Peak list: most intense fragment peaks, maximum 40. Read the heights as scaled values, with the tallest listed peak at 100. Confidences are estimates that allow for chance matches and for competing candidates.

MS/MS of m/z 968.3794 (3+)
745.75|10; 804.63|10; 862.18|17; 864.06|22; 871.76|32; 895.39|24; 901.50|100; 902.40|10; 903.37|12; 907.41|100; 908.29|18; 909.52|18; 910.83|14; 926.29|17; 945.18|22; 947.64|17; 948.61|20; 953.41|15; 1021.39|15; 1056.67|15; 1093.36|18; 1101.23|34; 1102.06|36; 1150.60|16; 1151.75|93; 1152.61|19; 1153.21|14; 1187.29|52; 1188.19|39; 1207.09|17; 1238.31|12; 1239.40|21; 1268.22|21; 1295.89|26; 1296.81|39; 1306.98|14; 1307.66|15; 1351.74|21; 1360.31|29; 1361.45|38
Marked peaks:
901.50,y7
745.75,y12²⁺
947.64,y15²⁺ +C(cam)ED
1021.39,y16²⁺ +F
1101.23,y17²⁺ +C(cam)
1151.75,y18²⁺ +T
1187.29,y19²⁺ +A
1295.89,y21²⁺ +GC(cam)
1360.31,y22²⁺ +E
907.41,y22³⁺
953.41,b16²⁺
1238.31,b21²⁺
1306.98,b22²⁺ +H
871.76,b22³⁺
902.40,y7 isotope
Top candidate: ALEGC(cam)ATC(cam)FC(cam)EDHC(cam)HGPC(cam)QALHLC(cam) (99%)
Elemental formula: C116H175N37O39S6 | Calculated monoisotopic mass: 2902.1172 Da | Error: -0.3 ppm | Cleavages seen: 12 of 23 | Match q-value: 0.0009

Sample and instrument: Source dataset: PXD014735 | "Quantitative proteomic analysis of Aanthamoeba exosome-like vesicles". The sample was sourced from Acanthamoeba castellanii. Sample conditions: strain: ATCC 30010; material: extracellular vesicles from culture supernatant; medium: PYG medium (proteose peptone yeast extract glucose); extract: exosome-like vesicle protein, trypsin digest, desalted. The protease used was trypsin. Fragment spectra were generated by CID and measured on LTQ Orbitrap. Fragment masses are of low resolution, good to about 0.5 m/z.